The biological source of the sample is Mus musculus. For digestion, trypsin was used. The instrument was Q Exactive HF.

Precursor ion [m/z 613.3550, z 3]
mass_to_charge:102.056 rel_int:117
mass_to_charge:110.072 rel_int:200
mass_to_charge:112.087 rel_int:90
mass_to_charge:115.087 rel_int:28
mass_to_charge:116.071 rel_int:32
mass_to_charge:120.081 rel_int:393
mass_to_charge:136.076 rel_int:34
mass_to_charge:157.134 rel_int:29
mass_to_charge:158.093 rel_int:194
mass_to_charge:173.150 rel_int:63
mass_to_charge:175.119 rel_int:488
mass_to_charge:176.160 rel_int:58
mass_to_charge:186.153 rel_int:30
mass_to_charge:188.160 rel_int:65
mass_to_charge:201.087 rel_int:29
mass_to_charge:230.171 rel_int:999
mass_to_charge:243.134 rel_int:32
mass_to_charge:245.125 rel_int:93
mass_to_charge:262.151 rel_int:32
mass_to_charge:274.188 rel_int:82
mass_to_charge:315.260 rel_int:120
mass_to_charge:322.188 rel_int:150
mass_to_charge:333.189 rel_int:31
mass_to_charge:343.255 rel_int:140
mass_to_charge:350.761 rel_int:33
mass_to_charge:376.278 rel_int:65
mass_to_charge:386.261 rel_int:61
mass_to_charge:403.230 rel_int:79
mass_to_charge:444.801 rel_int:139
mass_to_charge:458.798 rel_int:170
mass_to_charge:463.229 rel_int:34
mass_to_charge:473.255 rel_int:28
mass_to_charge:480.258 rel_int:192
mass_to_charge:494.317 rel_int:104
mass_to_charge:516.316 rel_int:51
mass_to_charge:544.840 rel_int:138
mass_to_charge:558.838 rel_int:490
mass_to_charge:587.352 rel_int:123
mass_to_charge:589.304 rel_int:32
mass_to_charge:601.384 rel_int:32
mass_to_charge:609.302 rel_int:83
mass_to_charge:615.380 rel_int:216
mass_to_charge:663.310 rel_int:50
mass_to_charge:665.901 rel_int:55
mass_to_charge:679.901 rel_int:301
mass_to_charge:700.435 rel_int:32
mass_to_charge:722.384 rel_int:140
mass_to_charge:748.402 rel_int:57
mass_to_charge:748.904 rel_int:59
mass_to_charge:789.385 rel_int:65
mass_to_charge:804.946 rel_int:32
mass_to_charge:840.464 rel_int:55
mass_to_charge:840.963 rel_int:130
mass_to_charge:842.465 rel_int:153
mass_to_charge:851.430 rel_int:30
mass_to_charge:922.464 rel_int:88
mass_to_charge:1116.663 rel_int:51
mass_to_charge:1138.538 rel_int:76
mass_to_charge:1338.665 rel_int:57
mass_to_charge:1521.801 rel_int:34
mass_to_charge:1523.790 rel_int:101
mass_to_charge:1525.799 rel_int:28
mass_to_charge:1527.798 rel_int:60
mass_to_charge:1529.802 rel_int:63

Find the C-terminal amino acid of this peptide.
Arginine (R)

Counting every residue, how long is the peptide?
A total of 12 residues.

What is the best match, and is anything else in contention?
[TMT6plex]-IK[TMT6plex]SEAELEFASR
Confidence in the match: very strong, 99%
Other contenders: none

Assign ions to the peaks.
E immonium (102.056), R-NH3 immonium (112.087), F immonium (120.081), y1-NH3+ (158.093), y1+ (175.119), int(EA) (201.087), cleaved tag (230.171), int(EL) (243.134), y2-NH3+ (245.125), y2+ (262.151), a1+ (315.260), y3+ (333.189), b1+ (343.255), b2++ (350.761), b4++ (458.798), y4-NH3+ (463.229), y4+ (480.258), b5++ (494.317), b6++ (558.838), y5+ (609.302), b7++ (615.380), b8++ (679.901), y6+ (722.384), y11++ (748.402), y11++ M+1 (748.904), y7+ (851.430), y8+ (922.464), b6+ (1116.663), y10+ (1138.538)

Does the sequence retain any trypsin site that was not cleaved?
The chain stayed uncut after K2, which makes 1.

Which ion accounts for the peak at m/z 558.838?
mz=558.838; ion=b6++; description=the first 6 residues (IKSEAE), charge 2+